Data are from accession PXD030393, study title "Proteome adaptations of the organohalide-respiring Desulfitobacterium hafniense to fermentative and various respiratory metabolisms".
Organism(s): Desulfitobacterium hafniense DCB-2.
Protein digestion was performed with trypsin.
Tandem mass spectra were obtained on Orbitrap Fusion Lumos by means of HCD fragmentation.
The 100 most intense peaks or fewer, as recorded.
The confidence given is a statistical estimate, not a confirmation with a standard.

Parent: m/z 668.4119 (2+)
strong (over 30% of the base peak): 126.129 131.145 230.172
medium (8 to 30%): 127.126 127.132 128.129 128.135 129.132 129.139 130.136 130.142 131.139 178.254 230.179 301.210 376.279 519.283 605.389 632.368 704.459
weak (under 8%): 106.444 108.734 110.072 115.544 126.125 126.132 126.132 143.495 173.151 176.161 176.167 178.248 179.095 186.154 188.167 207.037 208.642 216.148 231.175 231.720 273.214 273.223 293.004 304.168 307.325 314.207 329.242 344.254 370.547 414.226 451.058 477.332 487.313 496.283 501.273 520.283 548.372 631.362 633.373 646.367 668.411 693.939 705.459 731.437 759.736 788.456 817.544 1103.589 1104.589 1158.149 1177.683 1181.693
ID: [TMT6plex]-AW[Dioxidation]LVGATK[TMT6plex]
Certainty: very likely
Elemental formula: C56[13C]8H104N12[15N]2O16
Monoisotopic mass: 1334.7964 Da
Precursor error: +9.6 ppm
Explained intensity: 81%
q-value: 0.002
Organism: Desulfitobacterium hafniense
Order not shown by the fragments: none
Identified fragments: 376.279 (y1), 477.332 (y2), 548.372 (y3), 605.389 (y4), 704.459 (y5), 817.544 (y6), 301.210 (b1), 519.283 (b2), 632.368 (b3), 731.437 (b4), 788.456 (b5), 501.273 (b2-18), 273.214 (a1), 668.411 (prec^2+), 230.172 (whole tag), 126.125 (tag reporter), 126.129 (tag reporter), 126.132 (tag reporter), 126.132 (tag reporter), 127.126 (tag reporter), 127.132 (tag reporter), 128.129 (tag reporter), 128.135 (tag reporter), 129.132 (tag reporter), 129.139 (tag reporter), 130.136 (tag reporter), 130.142 (tag reporter), 131.139 (tag reporter), 131.145 (tag reporter), 231.175 (whole tag isotope), 520.283 (b2 isotope), 633.373 (b3 isotope), 705.459 (y5 isotope)